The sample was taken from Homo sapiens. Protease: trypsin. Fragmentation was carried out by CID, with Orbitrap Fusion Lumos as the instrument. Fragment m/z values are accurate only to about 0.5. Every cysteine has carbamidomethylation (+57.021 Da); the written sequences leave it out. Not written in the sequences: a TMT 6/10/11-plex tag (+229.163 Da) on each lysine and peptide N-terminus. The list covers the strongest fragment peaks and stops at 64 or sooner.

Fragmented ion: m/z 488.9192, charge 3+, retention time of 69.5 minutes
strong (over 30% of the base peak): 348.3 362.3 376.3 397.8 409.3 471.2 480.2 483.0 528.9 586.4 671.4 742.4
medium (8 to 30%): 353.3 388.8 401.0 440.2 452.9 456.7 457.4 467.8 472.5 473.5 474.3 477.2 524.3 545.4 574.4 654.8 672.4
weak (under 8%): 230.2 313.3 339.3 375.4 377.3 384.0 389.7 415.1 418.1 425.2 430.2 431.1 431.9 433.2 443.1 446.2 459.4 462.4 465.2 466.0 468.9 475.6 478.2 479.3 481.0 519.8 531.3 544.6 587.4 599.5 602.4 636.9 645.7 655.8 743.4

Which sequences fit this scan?
LQDHAFDFSR, almost certain

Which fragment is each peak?
  362.3 b4++
  483.0 precursor-H2O+++
  671.4 y5
  397.8 b5++
  742.4 y6
  471.2 b6++ or b2
  528.9 b7++
  586.4 b3
  409.3 y3
  524.3 y4
  440.2 y7++
  388.8 b5-H2O++
  672.4 y5 isotope
  743.4 y6 isotope
  602.4 b8++
  587.4 b3 isotope

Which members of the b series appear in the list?
b3, b4, b5, b7 and b8.

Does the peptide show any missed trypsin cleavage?
None.

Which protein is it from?
Leucine-rich repeats and immunoglobulin-like domains protein 2 (LRIG2, O94898), residues 1045 to 1054.